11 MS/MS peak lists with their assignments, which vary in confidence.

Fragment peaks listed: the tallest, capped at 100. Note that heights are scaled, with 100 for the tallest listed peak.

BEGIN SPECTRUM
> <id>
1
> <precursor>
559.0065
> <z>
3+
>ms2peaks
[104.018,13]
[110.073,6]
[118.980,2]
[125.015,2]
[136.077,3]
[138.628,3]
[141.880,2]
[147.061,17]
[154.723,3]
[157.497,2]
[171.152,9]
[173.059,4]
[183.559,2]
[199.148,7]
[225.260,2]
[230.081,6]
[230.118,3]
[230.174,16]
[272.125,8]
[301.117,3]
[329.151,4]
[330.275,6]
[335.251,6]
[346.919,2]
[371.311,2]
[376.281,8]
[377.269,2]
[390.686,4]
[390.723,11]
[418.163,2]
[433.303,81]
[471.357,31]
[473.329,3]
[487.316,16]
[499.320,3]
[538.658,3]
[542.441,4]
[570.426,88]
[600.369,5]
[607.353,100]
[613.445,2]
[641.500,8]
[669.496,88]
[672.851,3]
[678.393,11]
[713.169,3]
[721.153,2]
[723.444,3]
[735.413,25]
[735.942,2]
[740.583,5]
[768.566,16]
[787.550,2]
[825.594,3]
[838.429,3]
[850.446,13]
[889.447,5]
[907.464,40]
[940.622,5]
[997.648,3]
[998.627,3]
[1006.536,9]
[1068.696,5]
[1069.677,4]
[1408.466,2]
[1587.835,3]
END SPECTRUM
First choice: K(tmt)LVVVGDGAC(pam)GK(tmt)
Match probability: 95%
Close rivals: none in contention
Error: +4.3 ppm; Explained intensity: 78%; Bond coverage: 10 of 11; Protein's organism: Mus musculus; Residues the ladder does not order: K1-L2
Peak identities:
| m/z | ion |
|---|---|
| 607.35 | y3 |
| 669.50 | b4 |
| 570.43 | b3 |
| 433.30 | y2 |
| 907.46 | y7 |
| 471.36 | b2 |
| 735.41 | y5 |
| 230.17 | whole tag |
| 768.57 | b5 |
| 850.45 | y6 |
| 678.39 | y4 |
| 1006.54 | y8 |
| 171.15 | internal VV-28 |
| 641.50 | a4 |
| 376.28 | y1 |
| 199.15 | internal VV |
| 230.08 | internal GDG |
| 330.28 | a1 |
| 335.25 | b4^2+ |
| 889.45 | y7-18 |
| 940.62 | b7 |
| 329.15 | internal VGDG |
| 173.06 | internal GD |
| 825.59 | b6 |
| 997.65 | b8 |
| 499.32 | b8^2+ |
| 301.12 | internal GDGA |

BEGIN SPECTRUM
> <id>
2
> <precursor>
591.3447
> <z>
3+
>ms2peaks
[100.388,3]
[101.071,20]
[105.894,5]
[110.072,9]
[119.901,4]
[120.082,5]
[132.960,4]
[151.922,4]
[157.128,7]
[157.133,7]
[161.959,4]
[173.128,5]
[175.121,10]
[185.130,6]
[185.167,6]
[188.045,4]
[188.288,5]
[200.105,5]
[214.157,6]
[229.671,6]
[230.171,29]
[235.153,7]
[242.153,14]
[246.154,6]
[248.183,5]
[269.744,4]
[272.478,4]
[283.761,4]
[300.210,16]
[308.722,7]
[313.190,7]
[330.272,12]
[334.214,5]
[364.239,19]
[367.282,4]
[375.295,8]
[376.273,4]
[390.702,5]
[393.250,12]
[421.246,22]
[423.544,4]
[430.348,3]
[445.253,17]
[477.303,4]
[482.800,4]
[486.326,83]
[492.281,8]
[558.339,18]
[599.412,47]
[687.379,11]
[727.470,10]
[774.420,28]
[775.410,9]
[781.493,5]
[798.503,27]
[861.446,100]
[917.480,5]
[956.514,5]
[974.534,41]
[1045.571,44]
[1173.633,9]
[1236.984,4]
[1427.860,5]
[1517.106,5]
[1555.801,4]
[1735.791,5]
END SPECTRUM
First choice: K(tmt)QLQALSSELAQAR
Match probability: 98%
Close rivals: none in contention
Error: -1.8 ppm; Explained intensity: 73%; Bond coverage: 11 of 13; Protein's organism: Mus musculus; Residues the ladder does not order: K1-Q2, A11-Q12
Peak identities:
| m/z | ion |
|---|---|
| 861.45 | y8 |
| 486.33 | b2 |
| 599.41 | b3 |
| 1045.57 | y10 |
| 974.53 | y9 |
| 230.17 | whole tag |
| 774.42 | y7 |
| 798.50 | b5 |
| 101.07 | imm Q |
| 364.24 | b4^2+ |
| 558.34 | y5 |
| 445.25 | y4 |
| 300.21 | b3^2+ |
| 242.15 | internal QL |
| 330.27 | a1 |
| 687.38 | y6 |
| 727.47 | b4 |
| 175.12 | y1 |
| 1173.63 | y11 |
| 157.13 | internal AL-28 |
| 313.19 | internal LQA |
| 235.15 | b2-17^2+ |
| 185.13 | internal AL |
| 246.15 | y2 |
| 214.16 | internal QL-28 |
| 200.11 | internal QA |
| 956.51 | y9-18 |

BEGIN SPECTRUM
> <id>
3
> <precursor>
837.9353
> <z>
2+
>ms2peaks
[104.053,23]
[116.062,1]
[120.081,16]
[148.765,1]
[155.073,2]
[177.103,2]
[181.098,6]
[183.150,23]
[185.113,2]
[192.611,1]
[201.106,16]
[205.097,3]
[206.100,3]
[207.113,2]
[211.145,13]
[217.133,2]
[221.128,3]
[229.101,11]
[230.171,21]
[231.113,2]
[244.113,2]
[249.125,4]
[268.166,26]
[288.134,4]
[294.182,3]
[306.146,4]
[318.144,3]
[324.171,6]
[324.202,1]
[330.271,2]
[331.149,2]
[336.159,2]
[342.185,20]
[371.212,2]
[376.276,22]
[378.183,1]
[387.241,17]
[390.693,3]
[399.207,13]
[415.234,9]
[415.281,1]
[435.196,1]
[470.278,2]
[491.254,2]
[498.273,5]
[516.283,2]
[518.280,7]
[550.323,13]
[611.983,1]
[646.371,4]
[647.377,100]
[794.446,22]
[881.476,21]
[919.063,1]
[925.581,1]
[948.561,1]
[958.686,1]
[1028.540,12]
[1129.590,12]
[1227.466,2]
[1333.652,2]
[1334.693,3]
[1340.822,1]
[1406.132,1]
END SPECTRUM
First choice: MPLGFTFSFPC(pam)K(tmt)
Match probability: 99%
Close rivals: none in contention
Error: +2.9 ppm; Explained intensity: 82%; Bond coverage: 10 of 11; Protein's organism: Mus musculus; Residues the ladder does not order: M1-P2
Peak identities:
| m/z | ion |
|---|---|
| 647.38 | y3 |
| 268.17 | internal PLG |
| 104.05 | imm M |
| 183.15 | internal PL-28 |
| 376.28 | y1 |
| 794.45 | y4 |
| 230.17 | whole tag |
| 881.48 | y5 |
| 342.19 | b3 |
| 201.11 | a2 |
| 120.08 | imm F |
| 399.21 | b4 |
| 211.15 | internal PL |
| 550.32 | y2 |
| 1028.54 | y6 |
| 1129.59 | y7 |
| 229.10 | b2 |
| 415.23 | internal PLGF |
| 306.15 | internal GFT |
| 288.13 | internal GFT-18 |
| 249.13 | internal FT |
| 205.10 | internal GF |
| 221.13 | internal FT-28 |
| 318.14 | internal TFS-18 |
| 177.10 | internal GF-28 |
| 516.28 | internal PLGFT |
| 336.16 | internal TFS |
| 371.21 | a4 |
| 231.11 | internal FT-18 |

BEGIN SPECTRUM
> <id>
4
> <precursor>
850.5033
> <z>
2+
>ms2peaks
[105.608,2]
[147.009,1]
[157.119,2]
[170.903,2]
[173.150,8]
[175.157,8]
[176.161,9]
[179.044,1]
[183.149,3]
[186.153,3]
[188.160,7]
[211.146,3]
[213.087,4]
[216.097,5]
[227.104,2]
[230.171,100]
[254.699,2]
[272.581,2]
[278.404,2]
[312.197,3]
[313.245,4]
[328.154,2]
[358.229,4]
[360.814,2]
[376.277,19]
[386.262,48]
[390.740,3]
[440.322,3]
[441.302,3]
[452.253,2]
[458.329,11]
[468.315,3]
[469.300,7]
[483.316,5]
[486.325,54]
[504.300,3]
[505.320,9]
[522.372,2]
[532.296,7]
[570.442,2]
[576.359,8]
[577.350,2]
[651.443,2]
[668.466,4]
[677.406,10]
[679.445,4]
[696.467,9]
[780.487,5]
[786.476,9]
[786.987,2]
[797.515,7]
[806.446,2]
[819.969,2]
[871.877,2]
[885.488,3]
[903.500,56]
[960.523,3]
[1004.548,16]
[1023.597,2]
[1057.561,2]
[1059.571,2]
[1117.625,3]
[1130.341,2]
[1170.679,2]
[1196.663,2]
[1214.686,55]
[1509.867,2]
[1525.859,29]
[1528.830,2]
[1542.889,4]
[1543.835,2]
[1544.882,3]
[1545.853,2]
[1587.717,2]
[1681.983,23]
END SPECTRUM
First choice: QK(tmt)PITPETAEK(tmt)
Match probability: 99%
Close rivals: none in contention
Error: -0.1 ppm; Explained intensity: 62%; Bond coverage: 10 of 10; Protein's organism: Mus musculus; Residues the ladder does not order: none
Peak identities:
| m/z | ion |
|---|---|
| 230.17 | whole tag |
| 903.50 | y6 |
| 1214.69 | y9 |
| 486.33 | b2 |
| 376.28 | y1 |
| 1004.55 | y7 |
| 458.33 | a2 |
| 677.41 | y4 |
| 505.32 | y2 |
| 696.47 | b4 |
| 786.48 | y10^2+ |
| 576.36 | y3 |
| 469.30 | b2-17 |
| 797.52 | b5 |
| 780.49 | b5-17 |
| 668.47 | a4 |
| 211.15 | internal PI |
| 183.15 | internal PI-28 |
| 468.32 | b2-18 |
| 1117.63 | y8 |
| 885.49 | y6-18 |
| 328.15 | internal TPE |
| 227.10 | internal PE |
| 1023.60 | b7 |
| 806.45 | y5 |
| 452.25 | y6^2+ |

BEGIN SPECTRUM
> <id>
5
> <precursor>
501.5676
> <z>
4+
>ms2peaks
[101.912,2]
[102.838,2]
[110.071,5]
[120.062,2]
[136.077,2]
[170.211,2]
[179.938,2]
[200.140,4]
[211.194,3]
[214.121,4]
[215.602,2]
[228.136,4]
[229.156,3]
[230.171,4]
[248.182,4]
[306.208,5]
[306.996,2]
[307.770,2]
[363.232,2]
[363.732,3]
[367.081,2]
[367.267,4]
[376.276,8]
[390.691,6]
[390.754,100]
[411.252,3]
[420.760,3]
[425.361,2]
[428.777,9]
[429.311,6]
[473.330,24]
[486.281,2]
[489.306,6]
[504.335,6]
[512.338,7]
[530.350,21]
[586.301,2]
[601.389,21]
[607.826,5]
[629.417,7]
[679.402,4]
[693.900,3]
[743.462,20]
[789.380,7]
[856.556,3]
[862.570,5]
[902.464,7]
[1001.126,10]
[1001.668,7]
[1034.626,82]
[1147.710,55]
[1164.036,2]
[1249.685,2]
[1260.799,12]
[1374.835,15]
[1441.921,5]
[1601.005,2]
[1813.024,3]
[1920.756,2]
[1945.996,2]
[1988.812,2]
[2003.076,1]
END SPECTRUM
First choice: K(tmt)ATVNLLGDEK(tmt)K(tmt)
Match probability: 80%
Close rivals: (tmt)-KATVNLLGDEK(tmt)K(tmt) (confidence 20%)
These differ only in where the modification sits.
Protein's organism: Mus musculus
Peak identities (first sequence):
| m/z | ion |
|---|---|
| 1034.63 | y5 |
| 1147.71 | y6 |
| 530.35 | b3 |
| 743.46 | b5 |
| 1374.84 | y8 |
| 1260.80 | y7 |
| 428.78 | b6^2+ |
| 376.28 | y1 |
| 512.34 | b3-18 |
| 629.42 | b4 |
| 489.31 | y4^2+ |
| 862.57 | y3 |
| 306.21 | b4-18^2+ |
| 200.14 | internal NL-28 |
| 230.17 | whole tag |
| 679.40 | y8-17^2+ |
| 228.14 | internal NL |
| 367.27 | y2^2+ |
| 363.23 | b5-18^2+ |

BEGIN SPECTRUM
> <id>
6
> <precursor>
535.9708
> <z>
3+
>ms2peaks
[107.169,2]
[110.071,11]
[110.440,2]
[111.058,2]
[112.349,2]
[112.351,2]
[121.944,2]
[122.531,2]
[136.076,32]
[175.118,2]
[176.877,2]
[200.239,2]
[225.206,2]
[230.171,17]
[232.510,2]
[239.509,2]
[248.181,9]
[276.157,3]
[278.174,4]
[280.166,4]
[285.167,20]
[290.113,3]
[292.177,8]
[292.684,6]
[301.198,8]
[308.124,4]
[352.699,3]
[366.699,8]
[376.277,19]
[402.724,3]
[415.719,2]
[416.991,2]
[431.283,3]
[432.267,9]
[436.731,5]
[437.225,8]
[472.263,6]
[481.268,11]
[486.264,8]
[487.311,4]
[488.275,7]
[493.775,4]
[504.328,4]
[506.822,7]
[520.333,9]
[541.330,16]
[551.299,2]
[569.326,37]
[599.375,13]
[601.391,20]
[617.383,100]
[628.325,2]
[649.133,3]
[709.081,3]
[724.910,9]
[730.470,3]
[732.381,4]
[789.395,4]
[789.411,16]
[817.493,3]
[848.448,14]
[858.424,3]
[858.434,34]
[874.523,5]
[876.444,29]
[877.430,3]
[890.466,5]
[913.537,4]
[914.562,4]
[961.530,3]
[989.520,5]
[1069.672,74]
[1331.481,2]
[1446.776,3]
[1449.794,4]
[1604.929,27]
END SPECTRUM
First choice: (tmt)-TTHYGSLP(ox)QK(tmt)
Match probability: 75%
Close rivals: other (confidence 25%)
Peak identities:
| m/z | ion |
|---|---|
| 617.38 | y3 |
| 569.33 | b3 |
| 858.43 | b6-18 |
| 136.08 | imm Y |
| 876.44 | b6 |
| 285.17 | b3^2+ |
| 376.28 | y1 |
| 230.17 | whole tag |
| 541.33 | a3 |
| 789.41 | b5 |
| 848.45 | a6 |
| 599.38 | y3-18 |
| 110.07 | imm H |
| 432.27 | b2 |
| 366.70 | b4^2+ |
| 486.26 | b7-18^2+ |
| 874.52 | y6 |
| 989.52 | b7 |
| 487.31 | y2-17 |
| 308.12 | internal YGS |
| 817.49 | y5 |
| 961.53 | a7 |
| 290.11 | internal YGS-18 |
| 730.47 | y4 |

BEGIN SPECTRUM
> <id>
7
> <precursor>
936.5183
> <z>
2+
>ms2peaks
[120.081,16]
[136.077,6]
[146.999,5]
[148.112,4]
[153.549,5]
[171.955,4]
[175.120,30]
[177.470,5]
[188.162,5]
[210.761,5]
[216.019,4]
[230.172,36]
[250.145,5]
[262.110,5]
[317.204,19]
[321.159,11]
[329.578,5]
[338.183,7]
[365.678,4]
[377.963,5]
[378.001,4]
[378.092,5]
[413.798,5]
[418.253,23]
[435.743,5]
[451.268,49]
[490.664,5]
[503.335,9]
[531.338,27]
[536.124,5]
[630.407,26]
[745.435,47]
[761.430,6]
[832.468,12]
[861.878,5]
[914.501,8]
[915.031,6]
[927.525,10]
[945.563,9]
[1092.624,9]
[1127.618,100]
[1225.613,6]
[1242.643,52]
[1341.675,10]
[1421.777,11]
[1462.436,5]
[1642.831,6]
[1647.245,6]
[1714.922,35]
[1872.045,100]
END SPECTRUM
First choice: (tmt)-STLVN(deam)SLFLTDLYR
Match probability: 99%
Close rivals: none in contention
Error: -1.2 ppm; Explained intensity: 75%; Bond coverage: 10 of 13; Protein's organism: Mus musculus; Residues the ladder does not order: L7-F8, L9-D11
Peak identities:
| m/z | ion |
|---|---|
| 1127.62 | y9 |
| 1872.05 | precursor |
| 1242.64 | y10 |
| 451.27 | y3 |
| 745.44 | b5 |
| 230.17 | whole tag |
| 175.12 | y1 |
| 531.34 | b3 |
| 630.41 | b4 |
| 418.25 | b2 |
| 317.20 | b1 |
| 120.08 | imm F |
| 832.47 | b6 |
| 321.16 | y2-17 |
| 1421.78 | b11 |
| 927.53 | precursor-18^2+ |
| 1092.62 | b8 |
| 338.18 | y2 |
| 136.08 | imm Y |
| 1225.61 | y10-17 |

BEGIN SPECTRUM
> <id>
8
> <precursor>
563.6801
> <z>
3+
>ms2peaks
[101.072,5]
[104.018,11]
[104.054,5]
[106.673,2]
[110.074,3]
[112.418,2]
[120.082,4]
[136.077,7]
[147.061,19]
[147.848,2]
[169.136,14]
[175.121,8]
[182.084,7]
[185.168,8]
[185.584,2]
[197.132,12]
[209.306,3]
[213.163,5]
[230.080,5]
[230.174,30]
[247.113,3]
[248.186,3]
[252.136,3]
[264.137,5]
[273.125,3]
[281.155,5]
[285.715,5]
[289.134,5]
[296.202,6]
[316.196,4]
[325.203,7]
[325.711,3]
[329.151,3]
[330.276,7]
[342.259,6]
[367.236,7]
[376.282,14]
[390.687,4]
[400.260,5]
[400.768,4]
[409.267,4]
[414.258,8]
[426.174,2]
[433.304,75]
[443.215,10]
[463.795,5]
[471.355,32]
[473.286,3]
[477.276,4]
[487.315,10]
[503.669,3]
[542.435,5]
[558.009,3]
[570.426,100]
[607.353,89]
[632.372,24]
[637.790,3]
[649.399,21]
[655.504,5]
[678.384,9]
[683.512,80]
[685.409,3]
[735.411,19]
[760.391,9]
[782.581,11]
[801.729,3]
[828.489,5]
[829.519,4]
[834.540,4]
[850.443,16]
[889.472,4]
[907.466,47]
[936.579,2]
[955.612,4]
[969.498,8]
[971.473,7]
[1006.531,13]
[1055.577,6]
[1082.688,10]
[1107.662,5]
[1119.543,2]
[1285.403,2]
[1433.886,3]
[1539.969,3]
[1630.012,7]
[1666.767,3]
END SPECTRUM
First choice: K(tmt)LVIVGDGAC(pam)GK(tmt)
Match probability: 75%
Close rivals: (tmt)-KLVIVGDGAC(pam)GK(tmt) (confidence 15%)
These differ only in where the modification sits.
Peak identities (first sequence):
| m/z | ion |
|---|---|
| 570.43 | b3 |
| 607.35 | y3 |
| 683.51 | b4 |
| 433.30 | y2 |
| 907.47 | y7 |
| 471.36 | b2 |
| 230.17 | whole tag |
| 735.41 | y5 |
| 850.44 | y6 |
| 376.28 | y1 |
| 1006.53 | y8 |
| 782.58 | b5 |
| 1082.69 | b9 |
| 678.38 | y4 |
| 185.17 | internal LV-28 |
| 330.28 | a1 |
| 342.26 | b4^2+ |
| 213.16 | internal LV |
| 285.72 | b3^2+ |
| 230.08 | internal GDG |
| 542.44 | a3 |
| 558.01 | precursor-17^3+ |
| 329.15 | internal VGDG |

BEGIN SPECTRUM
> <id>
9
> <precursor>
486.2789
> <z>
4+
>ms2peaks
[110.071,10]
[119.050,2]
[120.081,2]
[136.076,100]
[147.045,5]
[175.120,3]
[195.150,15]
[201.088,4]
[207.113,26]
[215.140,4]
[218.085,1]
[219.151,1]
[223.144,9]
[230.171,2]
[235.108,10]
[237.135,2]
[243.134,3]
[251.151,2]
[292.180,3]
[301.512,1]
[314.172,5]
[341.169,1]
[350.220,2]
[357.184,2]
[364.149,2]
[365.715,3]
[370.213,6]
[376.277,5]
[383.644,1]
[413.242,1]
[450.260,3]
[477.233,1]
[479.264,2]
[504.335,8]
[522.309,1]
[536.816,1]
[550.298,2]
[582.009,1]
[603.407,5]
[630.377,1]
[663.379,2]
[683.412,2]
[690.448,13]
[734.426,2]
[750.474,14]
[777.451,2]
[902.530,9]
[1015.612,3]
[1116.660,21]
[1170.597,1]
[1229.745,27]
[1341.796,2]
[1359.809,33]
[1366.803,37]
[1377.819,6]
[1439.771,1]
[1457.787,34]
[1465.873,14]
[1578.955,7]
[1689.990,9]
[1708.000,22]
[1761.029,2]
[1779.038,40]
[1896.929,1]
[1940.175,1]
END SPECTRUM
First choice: YAEIVHLTLPDGTK(tmt)R
Match probability: 99%
Close rivals: none in contention
Error: -1.1 ppm; Explained intensity: 69%; Bond coverage: 11 of 14; Protein's organism: Mus musculus; Residues the ladder does not order: P10-D11, G12-K14
Peak identities:
| m/z | ion |
|---|---|
| 136.08 | imm Y |
| 1779.04 | y14 |
| 1366.80 | y10 |
| 1229.75 | y9 |
| 207.11 | a2 |
| 1708.00 | y13 |
| 1116.66 | y8 |
| 1465.87 | y11 |
| 690.45 | y4 |
| 235.11 | b2 |
| 110.07 | imm H |
| 1689.99 | y13-18 |
| 902.53 | y6 |
| 1578.96 | y12 |
| 314.17 | internal AEI |
| 201.09 | internal AE |
| 215.14 | internal LT |
| 175.12 | y1 |
| 1015.61 | y7 |
| 243.13 | internal EI |
| 350.22 | internal IVH |
| 251.15 | internal HL |
| 364.15 | b3 |
| 237.14 | internal VH |
| 357.18 | b6^2+ |
| 230.17 | whole tag |
| 479.26 | internal EIVH |
| 1761.03 | y14-18 |
| 413.24 | internal AEIV |
| 301.51 | y6^3+ |
| 477.23 | b4 |

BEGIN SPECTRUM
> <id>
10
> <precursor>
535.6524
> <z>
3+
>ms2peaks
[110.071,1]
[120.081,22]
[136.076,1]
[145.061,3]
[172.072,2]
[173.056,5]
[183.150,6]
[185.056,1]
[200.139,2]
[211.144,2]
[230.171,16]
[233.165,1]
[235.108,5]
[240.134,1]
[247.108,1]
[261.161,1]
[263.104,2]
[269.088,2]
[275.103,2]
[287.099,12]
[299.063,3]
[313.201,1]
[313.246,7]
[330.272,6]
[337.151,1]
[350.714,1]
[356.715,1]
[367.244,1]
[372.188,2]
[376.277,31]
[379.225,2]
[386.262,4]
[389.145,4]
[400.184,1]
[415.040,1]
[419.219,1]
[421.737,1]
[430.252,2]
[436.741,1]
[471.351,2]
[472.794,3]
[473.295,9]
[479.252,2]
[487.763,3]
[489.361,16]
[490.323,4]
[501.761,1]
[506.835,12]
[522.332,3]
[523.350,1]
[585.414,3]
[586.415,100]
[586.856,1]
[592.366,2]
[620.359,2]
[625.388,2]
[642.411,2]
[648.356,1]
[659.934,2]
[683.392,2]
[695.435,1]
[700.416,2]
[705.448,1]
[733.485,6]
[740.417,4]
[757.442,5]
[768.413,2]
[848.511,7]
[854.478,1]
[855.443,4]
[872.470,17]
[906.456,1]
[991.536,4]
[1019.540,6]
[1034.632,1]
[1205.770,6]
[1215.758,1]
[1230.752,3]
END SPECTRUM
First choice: DGNLK(tmt)DFPIK(tmt)
Match probability: 99%
Close rivals: none in contention
Error: +0.9 ppm; Explained intensity: 75%; Bond coverage: 8 of 9; Protein's organism: Mus musculus; Residues the ladder does not order: D1-G2
Peak identities:
| m/z | ion |
|---|---|
| 586.42 | y3 |
| 376.28 | y1 |
| 120.08 | imm F |
| 872.47 | b6 |
| 489.36 | y2 |
| 230.17 | whole tag |
| 287.10 | b3 |
| 473.30 | internal K(tmt)D |
| 848.51 | y5 |
| 1205.77 | y6 |
| 733.49 | y4 |
| 183.15 | internal PI-28 |
| 1019.54 | b7 |
| 173.06 | b2 |
| 757.44 | b5 |
| 235.11 | internal DF-28 |
| 855.44 | b6-17 |
| 740.42 | b5-17 |
| 145.06 | a2 |
| 269.09 | b3-18 |
| 172.07 | internal GN |
| 659.93 | y7^2+ |
| 471.35 | y2-18 |
| 700.42 | internal NLK(tmt)D |
| 620.36 | internal K(tmt)DF |
| 379.23 | b5^2+ |
| 642.41 | internal GNLK(tmt) |
| 263.10 | internal DF |
| 372.19 | a4 |
| 211.14 | internal PI |
| 501.76 | b7-17^2+ |
| 367.24 | y4^2+ |
| 436.74 | b6^2+ |
| 400.18 | b4 |

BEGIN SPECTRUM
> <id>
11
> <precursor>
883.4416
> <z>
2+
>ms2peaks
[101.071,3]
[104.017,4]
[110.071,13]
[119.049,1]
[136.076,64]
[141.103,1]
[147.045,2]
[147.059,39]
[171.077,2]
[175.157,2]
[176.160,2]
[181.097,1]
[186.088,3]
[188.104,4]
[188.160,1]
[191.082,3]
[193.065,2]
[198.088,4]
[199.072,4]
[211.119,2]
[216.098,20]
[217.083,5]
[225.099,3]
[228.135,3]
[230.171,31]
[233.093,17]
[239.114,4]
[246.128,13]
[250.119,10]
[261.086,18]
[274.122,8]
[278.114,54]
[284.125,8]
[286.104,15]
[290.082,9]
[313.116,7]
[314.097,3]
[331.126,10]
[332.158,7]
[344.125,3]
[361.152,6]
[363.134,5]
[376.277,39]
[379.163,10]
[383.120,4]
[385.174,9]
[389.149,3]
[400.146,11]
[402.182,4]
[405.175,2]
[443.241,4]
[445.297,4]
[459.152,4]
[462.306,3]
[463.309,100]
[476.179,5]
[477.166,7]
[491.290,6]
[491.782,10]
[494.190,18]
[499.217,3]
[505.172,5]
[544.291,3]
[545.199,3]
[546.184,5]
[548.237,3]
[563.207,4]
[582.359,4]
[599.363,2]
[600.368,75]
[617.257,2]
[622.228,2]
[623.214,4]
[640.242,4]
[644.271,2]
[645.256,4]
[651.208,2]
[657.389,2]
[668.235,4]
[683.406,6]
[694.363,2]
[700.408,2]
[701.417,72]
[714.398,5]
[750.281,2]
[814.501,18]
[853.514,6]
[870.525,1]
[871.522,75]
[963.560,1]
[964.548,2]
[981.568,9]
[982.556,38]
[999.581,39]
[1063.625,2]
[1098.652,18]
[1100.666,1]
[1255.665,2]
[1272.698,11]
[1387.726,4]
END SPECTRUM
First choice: YNTDC(pam)VQGLTHSK(tmt)
Match probability: 99%
Close rivals: none in contention
Error: +1.1 ppm; Explained intensity: 81%; Bond coverage: 11 of 12; Protein's organism: Mus musculus; Residues the ladder does not order: Y1-N2
Peak identities:
| m/z | ion |
|---|---|
| 463.31 | y2 |
| 600.37 | y3 |
| 871.52 | y6 |
| 701.42 | y4 |
| 136.08 | imm Y |
| 278.11 | b2 |
| 999.58 | y7 |
| 376.28 | y1 |
| 982.56 | y7-17 |
| 230.17 | whole tag |
| 216.10 | internal NT |
| 494.19 | b4 |
| 261.09 | b2-17 |
| 814.50 | y5 |
| 1098.65 | y8 |
| 246.13 | internal C(pam)V-28 |
| 110.07 | imm H |
| 1272.70 | y9 |
| 250.12 | a2 |
| 331.13 | internal NTD |
| 379.16 | b3 |
| 491.78 | y7-17^2+ |
| 290.08 | internal DC(pam) |
| 981.57 | y7-18 |
| 274.12 | internal C(pam)V |
| 477.17 | b4-17 |
| 313.12 | internal NTD-18 |
| 361.15 | b3-18 |
| 491.29 | y7-18^2+ |
| 683.41 | y4-18 |
| 853.51 | y6-18 |
| 505.17 | internal NTDC(pam) |
| 217.08 | internal TD |
| 476.18 | b4-18 |
| 402.18 | internal C(pam)VQ |
| 1387.73 | y10 |
| 239.11 | internal TH |
| 198.09 | internal NT-18 |
| 668.24 | b5 |
| 582.36 | y3-18 |
| 640.24 | a5 |
| 188.10 | internal NT-28 |
| 445.30 | y2-18 |
| 199.07 | internal TD-18 |
| 228.14 | internal VQ |
| 186.09 | internal QG |
| 389.15 | internal DC(pam)V |
| 225.10 | internal HS |
| 101.07 | imm Q |
| 211.12 | internal TH-28 |
| 651.21 | b5-17 |
| 694.36 | y10^2+ |
| 1255.67 | y9-17 |
| 750.28 | b6-17 |

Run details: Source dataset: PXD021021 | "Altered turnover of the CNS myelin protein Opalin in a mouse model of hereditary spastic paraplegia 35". Source species: Mus musculus. The study asks how loss of fatty acid 2-hydroxylase (FA2H), the cause of spastic paraplegia 35, changes the protein make-up of central nervous system myelin. Brain myelin from wild-type and FA2H knockout mice aged 6, 13 and 17 months was compared by TMT-labelled quantitative proteomics. enzyme=trypsin. Recorded on LTQ Orbitrap Velos. Where isotope peaks gave a fragment's charge, it was converted to its singly charged m/z.